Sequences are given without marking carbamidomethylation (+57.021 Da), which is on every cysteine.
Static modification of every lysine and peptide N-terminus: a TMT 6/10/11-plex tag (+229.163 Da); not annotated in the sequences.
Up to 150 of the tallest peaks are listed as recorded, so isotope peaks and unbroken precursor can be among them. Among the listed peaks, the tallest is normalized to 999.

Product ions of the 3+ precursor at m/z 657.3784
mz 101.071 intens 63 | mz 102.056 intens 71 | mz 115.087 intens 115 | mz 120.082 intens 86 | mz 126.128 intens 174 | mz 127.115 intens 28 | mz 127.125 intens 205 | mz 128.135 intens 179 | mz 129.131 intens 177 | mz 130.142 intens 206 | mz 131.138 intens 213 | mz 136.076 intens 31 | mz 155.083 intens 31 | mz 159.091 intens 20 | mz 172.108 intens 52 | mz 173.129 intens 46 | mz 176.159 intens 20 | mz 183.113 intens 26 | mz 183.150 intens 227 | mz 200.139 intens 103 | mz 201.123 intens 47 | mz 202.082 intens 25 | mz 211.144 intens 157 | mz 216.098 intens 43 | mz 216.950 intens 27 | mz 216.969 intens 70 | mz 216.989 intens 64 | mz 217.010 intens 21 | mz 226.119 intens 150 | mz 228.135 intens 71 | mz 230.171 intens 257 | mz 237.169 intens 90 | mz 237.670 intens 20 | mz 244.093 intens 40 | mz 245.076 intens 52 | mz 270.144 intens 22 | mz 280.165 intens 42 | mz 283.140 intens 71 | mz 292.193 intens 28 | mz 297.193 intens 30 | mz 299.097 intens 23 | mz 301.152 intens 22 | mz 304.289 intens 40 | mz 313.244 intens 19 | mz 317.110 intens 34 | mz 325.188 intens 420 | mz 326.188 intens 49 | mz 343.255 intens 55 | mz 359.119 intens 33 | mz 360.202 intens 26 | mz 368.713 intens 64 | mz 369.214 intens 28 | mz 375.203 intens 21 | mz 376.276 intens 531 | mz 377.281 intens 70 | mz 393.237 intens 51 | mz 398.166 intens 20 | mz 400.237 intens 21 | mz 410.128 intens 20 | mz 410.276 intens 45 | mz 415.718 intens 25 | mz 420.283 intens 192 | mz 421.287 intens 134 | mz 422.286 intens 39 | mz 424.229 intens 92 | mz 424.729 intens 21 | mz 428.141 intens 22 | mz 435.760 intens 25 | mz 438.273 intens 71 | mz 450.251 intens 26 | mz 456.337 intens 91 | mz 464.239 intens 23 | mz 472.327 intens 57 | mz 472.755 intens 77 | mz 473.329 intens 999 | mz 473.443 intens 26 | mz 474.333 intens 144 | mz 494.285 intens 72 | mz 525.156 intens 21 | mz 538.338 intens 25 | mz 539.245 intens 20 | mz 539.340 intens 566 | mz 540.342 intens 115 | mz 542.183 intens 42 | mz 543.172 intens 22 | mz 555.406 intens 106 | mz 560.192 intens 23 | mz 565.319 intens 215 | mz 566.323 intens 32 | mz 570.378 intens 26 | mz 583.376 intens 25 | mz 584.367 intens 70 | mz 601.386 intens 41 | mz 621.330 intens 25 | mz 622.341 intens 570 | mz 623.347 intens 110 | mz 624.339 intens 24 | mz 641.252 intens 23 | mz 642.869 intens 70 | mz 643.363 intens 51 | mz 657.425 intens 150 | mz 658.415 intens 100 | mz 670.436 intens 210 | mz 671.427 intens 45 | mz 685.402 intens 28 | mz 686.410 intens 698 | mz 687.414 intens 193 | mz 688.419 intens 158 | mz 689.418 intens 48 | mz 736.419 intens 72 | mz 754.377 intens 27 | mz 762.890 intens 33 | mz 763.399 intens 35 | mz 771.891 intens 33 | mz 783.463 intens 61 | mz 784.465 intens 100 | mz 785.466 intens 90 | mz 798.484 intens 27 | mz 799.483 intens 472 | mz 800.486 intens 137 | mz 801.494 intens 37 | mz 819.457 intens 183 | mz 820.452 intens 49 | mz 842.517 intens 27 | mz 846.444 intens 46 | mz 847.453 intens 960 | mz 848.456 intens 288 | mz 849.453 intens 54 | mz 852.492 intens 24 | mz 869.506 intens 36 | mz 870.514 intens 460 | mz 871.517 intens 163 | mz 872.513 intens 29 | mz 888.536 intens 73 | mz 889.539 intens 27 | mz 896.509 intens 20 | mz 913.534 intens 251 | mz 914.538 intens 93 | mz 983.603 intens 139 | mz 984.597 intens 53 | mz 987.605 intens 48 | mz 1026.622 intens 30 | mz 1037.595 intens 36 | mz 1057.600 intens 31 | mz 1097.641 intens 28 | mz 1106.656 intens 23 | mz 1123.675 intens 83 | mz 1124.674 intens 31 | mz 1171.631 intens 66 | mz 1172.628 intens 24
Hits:
1) YTAGPQPLNIFYK: 99%
Chemical formula: C89[13C]8H146N18[15N]2O23; Theoretical neutral mass: 1969.1079 Da; Intensity explained: 55%; Bonds covered: 11 of 12; From protein: Acetyl-coenzyme A transporter 1 (Slc33a1, Q6AYY8); Protein positions: 367-379; Organism: Rattus norvegicus; Measured neutral mass: 1969.113 Da; Stretches of unproven order: P5-Q6
Peaks accounted for: 101.071 imm(Q) | 120.082 imm(F) | 126.128 reporter | 127.125 reporter | 128.135 reporter | 129.131 reporter | 130.142 reporter | 131.138 reporter | 136.076 imm(Y) | 155.083 GP internal | 183.150 PL-CO internal | 200.139 LN-CO internal | 211.144 PL internal | 226.119 PQ internal | 228.135 LN internal | 230.171 tag ion | 283.140 GPQ internal | 325.188 PLN internal | 326.188 PLN internal isotope | 375.203 NIF internal | 376.276 y1 | 377.281 y1 isotope | 393.237 b1 | 438.273 PLNI internal | 494.285 b2 | 539.340 y2 | 540.342 y2 isotope | 565.319 b3 | 566.323 b3 isotope | 622.341 b4 | 623.347 b4 isotope | 686.410 y3 | 687.414 y3 isotope | 688.419 y3 2nd isotope | 689.418 y3 3rd isotope | 819.457 a6 | 847.453 b6 | 848.456 b6 isotope | 849.453 b6 2nd isotope | 896.509 y5-NH3 | 913.534 y5 | 914.538 y5 isotope | 1026.622 y6 | 1057.600 b8 | 1106.656 y7-NH3 | 1123.675 y7 | 1124.674 y7 isotope | 1171.631 b9 | 1172.628 b9 isotope

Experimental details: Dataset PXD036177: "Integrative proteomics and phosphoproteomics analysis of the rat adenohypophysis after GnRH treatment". The sample was taken from Rattus norvegicus. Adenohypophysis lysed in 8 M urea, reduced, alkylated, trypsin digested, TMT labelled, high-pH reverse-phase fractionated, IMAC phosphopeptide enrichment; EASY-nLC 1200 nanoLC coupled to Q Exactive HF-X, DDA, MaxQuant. Sample details: material: adenohypophysis; multiplexed conditions: negative control and GnRH (gonadorelin) treated. Proteins were cut into peptides with trypsin. Fragmentation = HCD.